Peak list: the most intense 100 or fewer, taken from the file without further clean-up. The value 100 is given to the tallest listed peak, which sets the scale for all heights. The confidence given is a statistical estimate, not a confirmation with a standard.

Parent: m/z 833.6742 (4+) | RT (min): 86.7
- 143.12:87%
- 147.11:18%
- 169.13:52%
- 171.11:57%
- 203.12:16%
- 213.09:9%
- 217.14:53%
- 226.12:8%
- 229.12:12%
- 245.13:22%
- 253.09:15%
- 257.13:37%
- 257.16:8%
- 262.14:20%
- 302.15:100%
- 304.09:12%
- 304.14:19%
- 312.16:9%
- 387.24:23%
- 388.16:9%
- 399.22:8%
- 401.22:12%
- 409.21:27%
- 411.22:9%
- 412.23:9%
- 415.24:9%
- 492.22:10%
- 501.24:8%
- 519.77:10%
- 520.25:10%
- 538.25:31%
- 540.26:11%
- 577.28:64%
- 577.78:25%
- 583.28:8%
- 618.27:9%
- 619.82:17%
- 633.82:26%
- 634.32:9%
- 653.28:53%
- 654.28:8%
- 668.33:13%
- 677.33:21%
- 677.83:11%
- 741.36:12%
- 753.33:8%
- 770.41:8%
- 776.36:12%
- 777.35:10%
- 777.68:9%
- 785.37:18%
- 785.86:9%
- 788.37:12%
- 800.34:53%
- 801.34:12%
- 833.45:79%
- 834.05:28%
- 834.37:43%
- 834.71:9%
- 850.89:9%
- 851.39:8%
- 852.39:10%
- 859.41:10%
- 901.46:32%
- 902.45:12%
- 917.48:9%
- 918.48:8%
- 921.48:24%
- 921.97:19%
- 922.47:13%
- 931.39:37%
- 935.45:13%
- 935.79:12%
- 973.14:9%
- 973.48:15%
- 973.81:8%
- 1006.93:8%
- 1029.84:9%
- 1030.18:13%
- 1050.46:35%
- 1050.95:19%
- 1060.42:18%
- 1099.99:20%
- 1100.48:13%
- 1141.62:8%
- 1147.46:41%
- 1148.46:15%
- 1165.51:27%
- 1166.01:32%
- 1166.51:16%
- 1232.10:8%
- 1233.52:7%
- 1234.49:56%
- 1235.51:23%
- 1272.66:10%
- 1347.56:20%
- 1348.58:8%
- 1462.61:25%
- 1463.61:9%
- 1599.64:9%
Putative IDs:
* LMGILDILDEENRLPQPSDQHFTSAVHQK 99%
Modifications: none; Precursor mass error: +0.3 ppm; Intensity explained: 21%; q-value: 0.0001; Source protein: Unconventional myosin-VI (MYO6, E1BPK6); Protein positions: 522-550; Taxon: Bos taurus; Order not shown by the fragments: L1-M2, D6-I7, D9-Q16, P17-H21, T23-V26, H27-Q28
Fragment matches: 147.11 y1 +K, 412.23 y3 +HQ, 770.41 y7, 917.48 y8 +F, 741.36 y13^2, 1232.10 y21^2, 859.41 y22^3 +L, 935.45 y24^3 +DI, 973.14 y25^3 +L, 1029.84 y27^3 +GI, 245.13 b2 +LM, 302.15 b3 +G, 415.24 b4 +I, 257.16 y2-18, 583.28 y10-17^2, 901.46 y16-18^2, 217.14 a2, 387.24 a4, 399.22 int GILD, 918.48 y8+i, 935.79 y24^3+i, 973.48 y25^3+i, 973.81 y25^3+2i, 1030.18 y27^3+i
Probable second peptide in the scan: AVMVSHYIHDLSSEMFNEFDK [z=3] - 171.11 b2, 262.14 y2, 401.22 b4, 409.21 y3, 538.25 y4, 788.37 b7

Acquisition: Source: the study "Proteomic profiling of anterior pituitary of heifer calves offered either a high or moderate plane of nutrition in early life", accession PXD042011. The sample analysed here came from Bos taurus. Sample details: material: anterior pituitary; treatment: high plane of nutrition; time: 21 weeks of age. The proteins were cleaved with trypsin. Tandem mass spectra were obtained on Q Exactive HF by means of HCD fragmentation.